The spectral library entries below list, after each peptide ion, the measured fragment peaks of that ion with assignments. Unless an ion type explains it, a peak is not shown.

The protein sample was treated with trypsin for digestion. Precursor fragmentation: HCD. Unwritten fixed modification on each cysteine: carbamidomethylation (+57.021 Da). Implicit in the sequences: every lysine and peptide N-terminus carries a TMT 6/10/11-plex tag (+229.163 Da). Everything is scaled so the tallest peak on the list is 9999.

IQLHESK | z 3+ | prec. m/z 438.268
110.070 [9999] = imm. H
471.309 [6664] = b2
463.304 [2729] = y2
584.392 [2724] = b3
230.169 [2673] = tag ion
592.346 [2375] = y3
343.252 [2346] = b1
556.397 [1576] = a3
376.273 [885] = y1
315.257 [856] = a1
574.335 [550] = y3-H2O
443.315 [525] = a2
729.403 [381] = y4
267.107 [282] = internal-HE
365.206 [269] = y4++
361.229 [235] = b4++
239.112 [220] = internal-HE-CO
223.154 [190] = y2-H2O++
251.148 [121] = internal-LH
Estimated confidence: confident

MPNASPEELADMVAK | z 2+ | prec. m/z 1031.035
230.169 [9999] = tag ion
361.208 [5512] = b1
333.214 [3689] = a1
677.417 [3454] = y4
1331.698 [3056] = y10
447.310 [3034] = y2
376.273 [2873] = y1
730.370 [2763] = b5
643.339 [1849] = b4
863.479 [1733] = y6
1700.860 [1708] = y14
1384.651 [1626] = b11
792.443 [1553] = y5
572.302 [1315] = b3
615.344 [1282] = a4
546.377 [1245] = y3
976.562 [1202] = y7
356.143 [1144] = internal-PEE
1085.505 [1127] = b8
655.288 [983] = internal-PEELAD
283.138 [934] = internal-PNA
212.102 [905] = internal-PN
702.376 [897] = a5
1418.730 [829] = y11
370.170 [820] = internal-PNAS
227.101 [676] = internal-PE
1105.609 [640] = y8
469.226 [561] = internal-PEEL
956.463 [533] = b7
1198.589 [527] = b9
1614.763 [450] = b13
1515.686 [439] = b12
544.307 [399] = a3
1234.648 [352] = y9
1489.767 [348] = y12
1269.627 [338] = b10
712.361 [336] = b5-H2O
1057.510 [315] = a8
1022.523 [304] = p-NH3++
540.261 [285] = internal-PEELA
Estimated confidence: confident

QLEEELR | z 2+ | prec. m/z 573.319
175.118 [9999] = y1
158.091 [4974] = y1-NH3
230.169 [4536] = tag ion
288.201 [4112] = y2
729.392 [3430] = b4
858.433 [2798] = b5
358.226 [2464] = b1
600.351 [2006] = b3
830.439 [1406] = a5
112.086 [1345] = imm. R-NH3
471.309 [1284] = b2
546.286 [1071] = y4
417.243 [1069] = y3
701.399 [866] = a4
788.409 [866] = y6
271.176 [733] = y2-NH3
330.233 [708] = a1
675.328 [451] = y5
Estimated confidence: confident

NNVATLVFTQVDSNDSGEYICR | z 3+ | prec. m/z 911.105
842.486 [9999] = b6
729.403 [9237] = b5
711.393 [6440] = b5-H2O
120.080 [5670] = imm. F
941.554 [5636] = b7
175.118 [5060] = y1
884.385 [4771] = y7
230.169 [4573] = tag ion
628.357 [4115] = b4
1315.511 [3906] = y11
557.321 [3386] = b3
1200.485 [2757] = y10
824.476 [2250] = b6-H2O
611.292 [2100] = y4
458.254 [1976] = b2
335.147 [1780] = y2
1414.579 [1695] = y12
230.112 [1648] = internal-TQ
136.075 [1556] = imm. Y
529.326 [1378] = a3
797.354 [1228] = y6
448.231 [1160] = y3
814.493 [1043] = a6
231.111 [1029] = internal-FT-H2O
999.411 [995] = y8
318.121 [932] = y2-NH3
1088.624 [892] = b8
1298.496 [880] = y11-NH3
249.122 [833] = internal-FT
1113.452 [779] = y9
221.127 [743] = internal-FT-CO
158.091 [684] = y1-NH3
Estimated confidence: confident